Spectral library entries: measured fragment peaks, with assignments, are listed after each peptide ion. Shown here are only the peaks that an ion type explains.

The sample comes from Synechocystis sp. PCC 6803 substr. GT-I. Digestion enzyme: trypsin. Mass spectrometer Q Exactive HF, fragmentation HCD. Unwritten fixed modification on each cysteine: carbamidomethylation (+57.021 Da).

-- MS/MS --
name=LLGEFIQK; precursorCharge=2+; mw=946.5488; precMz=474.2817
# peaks
moz 86.097, intensity 100, label imm L/I
moz 120.081, intensity 41, label imm F
moz 129.102, intensity 4, label y1-18
moz 130.086, intensity 4, label y1-17
moz 147.113, intensity 8, label y1
moz 199.181, intensity 27, label a2
moz 227.175, intensity 7, label b2
moz 258.145, intensity 6, label y2-17
moz 275.172, intensity 6, label y2
moz 447.224, intensity 4, label internal LGEF
moz 535.325, intensity 4, label y4
moz 721.389, intensity 14, label y6
Posterior probability: 0.98

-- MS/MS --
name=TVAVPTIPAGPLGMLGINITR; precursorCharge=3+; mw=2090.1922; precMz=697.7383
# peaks
moz 169.098, intensity 8, label internal PA
moz 171.113, intensity 7, label internal VA
moz 173.129, intensity 39, label a2
moz 175.119, intensity 11, label y1
moz 181.097, intensity 23, label internal PT-18
moz 199.108, intensity 12, label internal PT
moz 201.124, intensity 54, label b2
moz 226.119, intensity 11, label internal PAG
moz 272.161, intensity 93, label b3
moz 276.167, intensity 8, label y2
moz 294.181, intensity 21, label internal PTI-18
moz 312.192, intensity 10, label internal PTI
moz 343.234, intensity 14, label a4
moz 371.229, intensity 24, label b4
moz 436.255, intensity 9, label internal PAGPL
moz 493.279, intensity 11, label internal PAGPLG
moz 503.294, intensity 13, label y4
moz 592.845, intensity 7, label y11^2+
moz 616.380, intensity 14, label y5
moz 664.404, intensity 13, label b7-18
moz 673.400, intensity 100, label y6
moz 682.415, intensity 8, label b7
moz 705.400, intensity 44, label y14^2+
moz 786.484, intensity 38, label y7
moz 907.517, intensity 9, label b10
moz 917.525, intensity 21, label y8
moz 974.546, intensity 55, label y9
moz 1087.627, intensity 10, label y10
moz 1184.684, intensity 17, label y11
moz 1241.708, intensity 13, label y12
moz 1312.734, intensity 7, label y13
moz 1409.793, intensity 49, label y14
Posterior probability: 0.99

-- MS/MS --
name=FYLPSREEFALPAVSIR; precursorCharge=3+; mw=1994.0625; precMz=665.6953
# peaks
moz 141.102, intensity 3, label internal PA-28
moz 169.097, intensity 7, label internal PA
moz 175.119, intensity 8, label y1
moz 283.144, intensity 66, label a2
moz 311.139, intensity 45, label b2
moz 321.700, intensity 39, label y6^2+
moz 375.234, intensity 5, label y3
moz 424.222, intensity 3, label b3
moz 474.303, intensity 11, label y4
moz 545.341, intensity 16, label y5
moz 599.279, intensity 3, label internal PSREE
moz 642.394, intensity 100, label y6
moz 746.345, intensity 5, label internal PSREEF
moz 755.474, intensity 6, label y7
moz 786.431, intensity 97, label y14^2+
moz 826.518, intensity 5, label y8
moz 842.972, intensity 52, label y15^2+
moz 902.474, intensity 3, label b16-17^2+
moz 924.503, intensity 8, label y16^2+
moz 973.578, intensity 5, label y9
moz 1022.488, intensity 3, label b8
moz 1212.602, intensity 6, label a10
moz 1240.599, intensity 22, label b10
moz 1325.686, intensity 8, label a11
moz 1353.682, intensity 12, label b11
Posterior probability: 0.99